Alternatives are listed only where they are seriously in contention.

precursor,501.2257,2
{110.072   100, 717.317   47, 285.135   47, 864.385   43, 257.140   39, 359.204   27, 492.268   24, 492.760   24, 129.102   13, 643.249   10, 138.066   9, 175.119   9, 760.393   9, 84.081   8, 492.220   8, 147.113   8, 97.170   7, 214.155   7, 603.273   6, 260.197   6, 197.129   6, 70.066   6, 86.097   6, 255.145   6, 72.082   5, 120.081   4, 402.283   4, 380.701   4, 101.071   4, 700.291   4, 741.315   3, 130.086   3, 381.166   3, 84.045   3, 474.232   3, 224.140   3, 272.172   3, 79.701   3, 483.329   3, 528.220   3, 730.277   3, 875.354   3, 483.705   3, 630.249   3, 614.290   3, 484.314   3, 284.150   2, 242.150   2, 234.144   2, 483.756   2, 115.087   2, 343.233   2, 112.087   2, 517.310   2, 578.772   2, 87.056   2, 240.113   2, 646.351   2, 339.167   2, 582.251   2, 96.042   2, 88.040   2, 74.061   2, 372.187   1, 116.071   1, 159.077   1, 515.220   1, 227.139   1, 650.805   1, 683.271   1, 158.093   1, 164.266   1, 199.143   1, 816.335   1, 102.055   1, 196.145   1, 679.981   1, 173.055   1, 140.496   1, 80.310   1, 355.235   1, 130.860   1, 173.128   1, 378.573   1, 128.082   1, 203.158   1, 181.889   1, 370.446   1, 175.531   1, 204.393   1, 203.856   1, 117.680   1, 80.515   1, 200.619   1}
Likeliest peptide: HFNEDSPR (confidence 99%)
Modifications: none | Elemental formula: C42H60N14O15 | Monoisotopic mass: 1000.4363 Da | Matched intensity: 62% | Cleavages seen: 7 of 7 | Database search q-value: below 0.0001 | Protein match: Serine/threonine-protein phosphatase 4 regulatory subunit 2 (PPP4R2r, Q9W2U4) | Species: Drosophila melanogaster | Measured neutral mass: 1000.437 Da | Order not fixed by the main ion series: none
Peak identities:
ion	m/z
imm. P	70.066
imm. E-H2O	84.045
imm. N	87.056
imm. D	88.040
imm. E	102.055
imm. H	110.072
imm. R-NH3	112.087
imm. F	120.081
y1-NH3	158.093
y1	175.119
y2-NH3	255.145
a2	257.140
y2	272.172
b2	285.135
y3	359.204
b3-H2O	381.166
y4	474.232
precursor-H2O 2+	492.220
b4	528.220
y5	603.273
b5	643.249
y6-NH3	700.291
y6	717.317
b6	730.277
y7	864.385

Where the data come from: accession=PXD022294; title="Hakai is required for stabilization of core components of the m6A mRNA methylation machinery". The biological source of the sample is Drosophila melanogaster. Recorded for this sample: strain: S2R+; material: cells; genotype: control knockdown (lacZ dsRNA). The digestion used trypsin. Fragment spectra were generated by HCD and measured on Q Exactive Plus.